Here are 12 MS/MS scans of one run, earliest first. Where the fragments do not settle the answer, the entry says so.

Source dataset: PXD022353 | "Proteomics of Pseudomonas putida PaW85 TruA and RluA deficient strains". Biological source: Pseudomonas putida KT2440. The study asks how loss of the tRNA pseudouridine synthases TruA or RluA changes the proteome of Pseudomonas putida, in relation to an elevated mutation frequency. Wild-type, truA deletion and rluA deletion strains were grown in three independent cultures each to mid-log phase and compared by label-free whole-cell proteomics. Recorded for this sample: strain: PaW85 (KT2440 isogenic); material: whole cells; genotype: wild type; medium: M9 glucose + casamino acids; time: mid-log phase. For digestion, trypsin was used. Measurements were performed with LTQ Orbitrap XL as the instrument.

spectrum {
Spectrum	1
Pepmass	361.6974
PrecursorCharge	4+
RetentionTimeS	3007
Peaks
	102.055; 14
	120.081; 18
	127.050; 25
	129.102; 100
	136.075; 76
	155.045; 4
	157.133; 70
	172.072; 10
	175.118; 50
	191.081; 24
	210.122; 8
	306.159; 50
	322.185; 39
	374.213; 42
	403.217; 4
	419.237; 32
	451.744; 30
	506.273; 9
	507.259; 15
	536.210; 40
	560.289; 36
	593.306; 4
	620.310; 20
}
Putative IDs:
- GNLKEPGKNSPFR (prob. 0.99)
Peak annotations: 175.12 y1+ | 322.19 y2+ | 419.24 y3+ | 451.74 y8++ | 620.31 y5+ | 120.08 F immonium | 507.26 y9-H2O++ | 102.06 E immonium | 172.07 b2+ | 506.27 y4+ | 210.12 y3++ | 155.05 b2-NH3+ | 403.22 y7++

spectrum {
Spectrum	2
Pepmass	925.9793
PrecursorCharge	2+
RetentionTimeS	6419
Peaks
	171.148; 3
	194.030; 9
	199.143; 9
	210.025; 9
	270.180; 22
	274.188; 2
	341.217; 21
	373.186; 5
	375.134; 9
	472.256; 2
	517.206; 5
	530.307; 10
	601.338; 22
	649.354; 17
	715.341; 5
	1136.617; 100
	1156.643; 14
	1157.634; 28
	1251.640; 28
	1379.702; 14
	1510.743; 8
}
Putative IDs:
- VVAAMQDPNPQVAGQGLR (prob. 0.90)
Peak annotations: 1136.62 y11+ | 1251.64 y12+ | 270.18 b3+ | 601.34 y6+ | 341.22 b4+ | 1379.70 y13+ | 530.31 y5+ | 199.14 b2+ | 375.13 internal-MQD | 1510.74 y14+ | 373.19 internal-VAAM | 715.34 b7+ | 171.15 a2+ | 472.26 b5+

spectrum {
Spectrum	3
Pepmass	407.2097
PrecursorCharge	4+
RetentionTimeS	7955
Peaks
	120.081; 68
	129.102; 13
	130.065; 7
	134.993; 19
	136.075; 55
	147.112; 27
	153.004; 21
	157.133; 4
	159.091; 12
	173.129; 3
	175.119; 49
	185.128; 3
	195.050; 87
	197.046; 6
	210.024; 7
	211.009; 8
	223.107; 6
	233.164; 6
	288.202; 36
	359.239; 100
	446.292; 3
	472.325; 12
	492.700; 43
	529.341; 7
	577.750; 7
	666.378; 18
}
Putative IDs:
- YSAHHWSDLGLALR (prob. 0.90)
Peak annotations: 359.24 y3+ | 136.08 Y immonium | 175.12 y1+ | 492.70 b8++ | 288.20 y2+ | 472.33 y4+ | 159.09 W immonium | 577.75 b10++ | 529.34 y5+ | 223.11 a2+ | 157.13 internal-LA-CO | 185.13 internal-LA

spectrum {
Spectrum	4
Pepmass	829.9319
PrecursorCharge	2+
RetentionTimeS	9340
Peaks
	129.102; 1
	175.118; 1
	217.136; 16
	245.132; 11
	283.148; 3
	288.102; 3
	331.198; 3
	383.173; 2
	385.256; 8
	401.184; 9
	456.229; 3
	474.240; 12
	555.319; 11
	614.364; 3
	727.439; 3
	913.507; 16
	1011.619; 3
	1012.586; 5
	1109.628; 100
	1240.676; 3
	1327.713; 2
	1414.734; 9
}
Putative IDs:
- MLSSMPVGEITQPIR (prob. 0.99)
Peak annotations: 1109.63 y10+ | 217.14 a2+ | 913.51 y8+ | 245.13 b2+ | 555.32 y10++ | 1414.73 y13+ | 401.18 b4-H2O+ | 385.26 y3+ | 1012.59 y9+ | 614.36 y5+ | 727.44 y6+ | 1240.68 y11+ | 1327.71 y12+ | 175.12 y1+

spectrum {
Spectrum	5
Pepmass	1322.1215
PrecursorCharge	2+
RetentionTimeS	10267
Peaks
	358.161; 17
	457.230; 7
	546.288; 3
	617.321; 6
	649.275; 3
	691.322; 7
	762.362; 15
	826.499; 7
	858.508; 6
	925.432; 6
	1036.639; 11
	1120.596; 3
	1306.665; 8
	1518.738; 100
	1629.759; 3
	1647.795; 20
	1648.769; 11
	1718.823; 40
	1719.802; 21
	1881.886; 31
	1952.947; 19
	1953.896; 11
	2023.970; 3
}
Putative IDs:
- LDEVYAAYAEPDADFDKLAAEQAK (prob. 0.99)
Peak annotations: 1518.74 y14+ | 1718.82 y16+ | 1881.89 y17+ | 1647.80 y15+ | 1952.95 y18+ | 358.16 b3+ | 762.36 b7+ | 1306.67 y12+ | 691.32 b6+ | 457.23 b4+ | 925.43 b8+ | 858.51 y8+ | 617.32 y6+ | 546.29 y5+ | 1629.76 y15-H2O+ | 1120.60 y10+ | 2023.97 y19+

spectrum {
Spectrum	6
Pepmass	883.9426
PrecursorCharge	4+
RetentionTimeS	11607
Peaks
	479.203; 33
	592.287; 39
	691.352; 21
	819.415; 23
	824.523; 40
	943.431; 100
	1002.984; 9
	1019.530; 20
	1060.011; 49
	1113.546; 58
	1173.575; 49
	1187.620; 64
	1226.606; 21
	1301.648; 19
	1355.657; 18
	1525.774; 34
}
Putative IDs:
- LFRSPNPEKTEEGGSFLDNINPASLQVLSGC(cam)R (prob. 0.90)
Peak annotations: 1187.62 y11+ | 1060.01 b19++ | 1173.58 b21++ | 592.29 y5+ | 479.20 y4+ | 819.42 y7+ | 691.35 y6+ | 1019.53 y9+ | 1002.98 b18++
Likely interfering peptide: KIGLELGLPYDMVYR (2+), giving 824.52 b8+ | 943.43 y7+ | 1113.55 y9+ | 1525.77 y13+

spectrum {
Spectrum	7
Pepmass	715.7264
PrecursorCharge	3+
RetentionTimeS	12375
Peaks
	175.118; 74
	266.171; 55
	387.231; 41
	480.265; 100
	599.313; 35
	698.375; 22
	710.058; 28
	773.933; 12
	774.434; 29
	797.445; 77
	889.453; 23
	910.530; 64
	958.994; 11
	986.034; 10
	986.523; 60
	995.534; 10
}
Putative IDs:
- VLRDDVVIFEGELESLRR (prob. 0.90)
Peak annotations: 480.27 y8++ | 797.45 b7+ | 175.12 y1+ | 910.53 b8+ | 266.17 y4++ | 387.23 y6++ | 599.31 b5+ | 710.06 parent-NH3+++ | 698.38 b6+ | 773.93 y13++ | 986.03 b17++

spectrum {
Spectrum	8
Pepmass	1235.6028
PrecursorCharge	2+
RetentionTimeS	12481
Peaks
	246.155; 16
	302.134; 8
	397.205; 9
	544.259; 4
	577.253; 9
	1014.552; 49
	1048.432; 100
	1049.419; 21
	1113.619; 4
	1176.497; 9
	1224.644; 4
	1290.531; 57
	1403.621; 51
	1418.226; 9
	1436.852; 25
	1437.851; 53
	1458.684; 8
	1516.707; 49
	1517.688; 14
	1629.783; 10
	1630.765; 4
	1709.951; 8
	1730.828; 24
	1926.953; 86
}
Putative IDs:
- AETLEPVTLLLNQPAGMDSEDAR (prob. 0.90)
Peak annotations: 1048.43 y10+ | 1926.95 y18+ | 1290.53 y12+ | 1403.62 y13+ | 1516.71 y14+ | 1730.83 y16+ | 246.16 y2+ | 1629.78 y15+ | 397.21 b4-H2O+ | 1176.50 y11+ | 577.25 y5+ | 302.13 b3+ | 544.26 b5+

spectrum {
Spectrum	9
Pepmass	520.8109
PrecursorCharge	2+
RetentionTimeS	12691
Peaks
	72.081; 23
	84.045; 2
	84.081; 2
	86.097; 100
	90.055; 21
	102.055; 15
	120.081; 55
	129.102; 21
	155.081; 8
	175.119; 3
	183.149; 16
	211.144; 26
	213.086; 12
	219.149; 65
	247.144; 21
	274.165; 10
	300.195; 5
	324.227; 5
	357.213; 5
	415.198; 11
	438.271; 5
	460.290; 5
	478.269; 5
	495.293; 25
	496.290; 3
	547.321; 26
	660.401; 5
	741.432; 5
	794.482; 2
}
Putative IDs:
- FVPLLNGPLA (prob. 0.90)
Peak annotations: 86.10 L/I immonium | 219.15 a2+ | 120.08 F immonium | 211.14 internal-PL | 495.29 internal-PLLNG | 72.08 V immonium | 247.14 b2+ | 90.06 y1+ | 183.15 internal-PL-CO | 155.08 internal-GP | 324.23 internal-PLL | 300.20 y3+ | 357.21 y4+ | 438.27 internal-PLLN | 741.43 b7+ | 794.48 y8+

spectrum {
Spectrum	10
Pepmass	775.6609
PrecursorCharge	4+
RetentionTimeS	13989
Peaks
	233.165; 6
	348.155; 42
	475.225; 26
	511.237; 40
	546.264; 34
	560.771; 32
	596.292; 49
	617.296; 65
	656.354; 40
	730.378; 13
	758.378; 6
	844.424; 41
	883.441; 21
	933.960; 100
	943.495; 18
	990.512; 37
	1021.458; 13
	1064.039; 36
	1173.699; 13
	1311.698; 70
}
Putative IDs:
- LHHAMMGTAAVAIGTAAAIPGTLVNLAAGGGER (prob. 0.90)
Peak annotations: 1311.70 y14+ | 617.30 y7+ | 596.29 b12++ | 844.42 y9+ | 511.24 b10++ | 656.35 y14++ | 546.26 y6+ | 560.77 b11++ | 475.23 y5+ | 943.50 y10+ | 730.38 y8+ | 1021.46 b10+ | 758.38 b16-H2O++

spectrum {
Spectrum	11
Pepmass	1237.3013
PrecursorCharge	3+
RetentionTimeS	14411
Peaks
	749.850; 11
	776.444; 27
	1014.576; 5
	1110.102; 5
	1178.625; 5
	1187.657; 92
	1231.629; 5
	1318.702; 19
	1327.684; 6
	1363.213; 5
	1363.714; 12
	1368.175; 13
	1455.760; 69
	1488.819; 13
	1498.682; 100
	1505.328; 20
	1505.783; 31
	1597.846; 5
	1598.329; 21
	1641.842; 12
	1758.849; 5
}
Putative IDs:
- GVANSSGQVGQALADHPVYLAWGLMPEGKPLFPFR (prob. 0.60)
Peak annotations: 1187.66 y10+ | 1455.76 y26++ | 776.44 y6+ | 1318.70 y11+ | 1488.82 y13+ | 1363.71 y24++ M+1 | 1327.68 y23++ | 1363.21 y24++ | 1231.63 parent-NH3+++ | 1597.85 y29++

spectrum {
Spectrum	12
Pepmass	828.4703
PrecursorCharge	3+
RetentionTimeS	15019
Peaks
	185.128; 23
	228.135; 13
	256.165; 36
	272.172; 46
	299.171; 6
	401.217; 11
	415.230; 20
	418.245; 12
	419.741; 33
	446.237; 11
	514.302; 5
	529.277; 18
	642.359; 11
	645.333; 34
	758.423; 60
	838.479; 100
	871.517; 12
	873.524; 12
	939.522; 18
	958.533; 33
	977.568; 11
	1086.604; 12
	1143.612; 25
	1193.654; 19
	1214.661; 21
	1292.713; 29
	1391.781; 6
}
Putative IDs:
- VPLALLHEPWLAGQSILMLEPR (prob. 0.90)
Peak annotations: 758.42 y6+ | 272.17 y2+ | 645.33 y5+ | 958.53 y8+ | 1143.61 y10+ | 185.13 internal-LA | 1214.66 y11+ | 873.52 b8+ | 871.52 y7+ | 1086.60 y9+ | 401.22 y3+ | 514.30 y4+